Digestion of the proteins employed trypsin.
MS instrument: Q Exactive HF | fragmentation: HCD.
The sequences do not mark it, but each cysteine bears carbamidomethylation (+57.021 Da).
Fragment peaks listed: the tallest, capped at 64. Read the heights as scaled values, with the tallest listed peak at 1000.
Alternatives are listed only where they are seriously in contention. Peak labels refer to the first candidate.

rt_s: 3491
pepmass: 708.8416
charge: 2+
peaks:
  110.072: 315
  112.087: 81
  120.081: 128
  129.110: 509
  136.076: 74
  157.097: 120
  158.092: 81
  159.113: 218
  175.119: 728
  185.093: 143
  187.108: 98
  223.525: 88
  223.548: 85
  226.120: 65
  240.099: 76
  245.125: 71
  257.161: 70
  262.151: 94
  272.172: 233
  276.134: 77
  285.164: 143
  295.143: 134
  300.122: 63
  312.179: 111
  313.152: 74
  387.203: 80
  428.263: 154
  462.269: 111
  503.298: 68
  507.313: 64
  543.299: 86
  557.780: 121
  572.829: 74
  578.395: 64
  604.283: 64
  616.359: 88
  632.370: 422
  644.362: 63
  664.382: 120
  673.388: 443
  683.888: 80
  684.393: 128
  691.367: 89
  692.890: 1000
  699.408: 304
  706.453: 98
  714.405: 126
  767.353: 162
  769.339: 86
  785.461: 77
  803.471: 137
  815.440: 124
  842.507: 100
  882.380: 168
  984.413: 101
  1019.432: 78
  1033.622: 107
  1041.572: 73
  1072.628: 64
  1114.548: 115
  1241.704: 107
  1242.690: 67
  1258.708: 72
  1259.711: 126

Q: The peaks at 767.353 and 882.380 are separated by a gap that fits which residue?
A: The gap amounts to 115.027; the matching residue is aspartate (D) at residue mass 115.027.

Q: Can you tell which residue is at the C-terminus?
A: R (arginine).

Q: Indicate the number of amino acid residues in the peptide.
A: The peptide has 10 residues.

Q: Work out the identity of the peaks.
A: {"175.119": "y1 +R", "312.179": "y2 +H", "604.283": "y4 +YE", "767.353": "y5 +Y", "882.380": "y6 +D", "1019.432": "y7 +H", "285.164": "b2 +QR", "158.092": "y1-NH3", "110.072": "imm. H", "112.087": "imm. R-NH3", "136.076": "imm. Y"}

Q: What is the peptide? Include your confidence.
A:
  QRIHDYYEHR [99%]